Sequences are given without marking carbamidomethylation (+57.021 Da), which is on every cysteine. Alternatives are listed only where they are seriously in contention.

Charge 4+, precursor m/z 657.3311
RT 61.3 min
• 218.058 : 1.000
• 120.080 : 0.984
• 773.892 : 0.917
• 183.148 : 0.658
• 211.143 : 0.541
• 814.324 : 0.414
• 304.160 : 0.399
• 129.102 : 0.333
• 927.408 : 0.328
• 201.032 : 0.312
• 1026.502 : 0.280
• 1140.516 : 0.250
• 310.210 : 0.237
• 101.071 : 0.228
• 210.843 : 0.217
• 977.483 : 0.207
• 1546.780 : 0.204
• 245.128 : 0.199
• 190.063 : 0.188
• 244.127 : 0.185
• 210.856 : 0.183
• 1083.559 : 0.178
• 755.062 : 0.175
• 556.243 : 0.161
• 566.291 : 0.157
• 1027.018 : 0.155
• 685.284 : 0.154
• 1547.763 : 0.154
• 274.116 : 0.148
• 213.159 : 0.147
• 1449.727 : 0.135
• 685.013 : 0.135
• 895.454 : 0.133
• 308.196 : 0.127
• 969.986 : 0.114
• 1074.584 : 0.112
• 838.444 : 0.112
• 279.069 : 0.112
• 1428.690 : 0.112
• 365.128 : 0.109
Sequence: GCFPIVYDKPPLVNVLEEHDER, high
Modified residues: only the fixed ones; Chemical formula: C118H180N30O36S; Theoretical neutral mass: 2625.2897 Da; Backbone bonds with an ion: 12 of 21; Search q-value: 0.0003; Protein: Pyruvate kinase (LOC116300021, A0A6P8I9C5); Location: 466-487; Observed mass: 2625.295 Da; Order not fixed by the main ion series: G1-C2, P4-I5, V6-Y7, D8-K9, P11-V13, N14-V15, H19-D20, E21-R22
Fragment assignments:
120.080 → imm. F
183.148 → internal-PI-CO
190.063 → a2
211.143 → internal-PI
213.159 → internal-IV
218.058 → b2
244.127 → internal-DK
245.128 → internal-FP
304.160 → y2
308.196 → internal-PPL
310.210 → internal-PIV
365.128 → b3
556.243 → y4
685.284 → y5
773.892 → y13^2
814.324 → y6
895.454 → y15^2
927.408 → y7
1026.502 → y17^2
1027.018 → b18-H2O^2
1140.516 → y9
1449.727 → y12
1546.780 → y13

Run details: The sample comes from Actinia fragacea. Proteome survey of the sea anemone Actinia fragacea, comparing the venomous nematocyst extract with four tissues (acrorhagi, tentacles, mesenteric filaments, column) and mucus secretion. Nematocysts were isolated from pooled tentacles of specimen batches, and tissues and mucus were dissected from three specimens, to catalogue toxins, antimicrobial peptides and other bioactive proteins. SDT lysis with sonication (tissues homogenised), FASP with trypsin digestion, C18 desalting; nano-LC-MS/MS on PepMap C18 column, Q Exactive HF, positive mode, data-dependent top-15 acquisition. Cleaved with trypsin. The spectra were recorded on Q Exactive HF.